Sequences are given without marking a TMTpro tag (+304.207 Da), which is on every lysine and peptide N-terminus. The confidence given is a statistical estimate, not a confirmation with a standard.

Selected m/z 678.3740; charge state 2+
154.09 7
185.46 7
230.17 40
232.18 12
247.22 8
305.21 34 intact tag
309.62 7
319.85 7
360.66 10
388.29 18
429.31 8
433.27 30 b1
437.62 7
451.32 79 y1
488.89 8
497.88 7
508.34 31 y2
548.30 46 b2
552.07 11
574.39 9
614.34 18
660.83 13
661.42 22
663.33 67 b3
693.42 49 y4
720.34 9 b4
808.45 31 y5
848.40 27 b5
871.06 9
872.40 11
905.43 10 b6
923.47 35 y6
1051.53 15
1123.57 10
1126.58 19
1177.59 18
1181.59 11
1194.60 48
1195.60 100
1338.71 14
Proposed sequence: QN[Deamidated]DGQGK (high)
Modified residues: deamidation on N2
Chemical formula: C44[13C]14H96N12[15N]4O20
Bonds covered: 6 of 6
From protein: Bifunctional glutamate/proline--tRNA ligase (Eprs1, Q8CGC7)
Residues: 981-987
Protein's organism: Mus musculus
Precursor neutral mass: 1354.733 Da
Residues whose order the peaks leave open: none

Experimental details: Source species: Mus musculus. Recorded for this sample: strain: C57BL/6J; genotype: wild type; mixed in run: ages 6, 15, 24 and 30 months. The digestion used trypsin. The peptides were measured on Orbitrap Fusion Lumos.